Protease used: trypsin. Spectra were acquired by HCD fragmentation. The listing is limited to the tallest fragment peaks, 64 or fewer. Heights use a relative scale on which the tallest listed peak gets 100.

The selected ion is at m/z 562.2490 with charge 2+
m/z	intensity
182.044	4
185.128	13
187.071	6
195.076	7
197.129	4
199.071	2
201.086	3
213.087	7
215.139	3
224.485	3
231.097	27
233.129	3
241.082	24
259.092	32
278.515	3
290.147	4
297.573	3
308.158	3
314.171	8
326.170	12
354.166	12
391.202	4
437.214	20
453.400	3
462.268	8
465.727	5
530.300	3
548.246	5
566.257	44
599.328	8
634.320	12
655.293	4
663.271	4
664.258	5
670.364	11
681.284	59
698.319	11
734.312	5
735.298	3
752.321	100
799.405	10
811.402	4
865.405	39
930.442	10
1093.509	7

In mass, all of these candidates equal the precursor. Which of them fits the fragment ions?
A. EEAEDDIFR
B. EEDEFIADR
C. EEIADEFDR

C (EEIADEFDR).

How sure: 99%
Ion assignments: y2 (290.147), y3 (437.214), y4 (566.257), y5 (681.284), y6 (752.321), y7 (865.405), b2 (259.092), y4-H2O (548.246), y5-H2O (663.271), y5-NH3 (664.258), y6-H2O (734.312), y6-NH3 (735.298), b2-H2O (241.082), b3-H2O (354.166), a2 (231.097), int. IA (185.128), int. AD (187.071), int. EIA (314.171)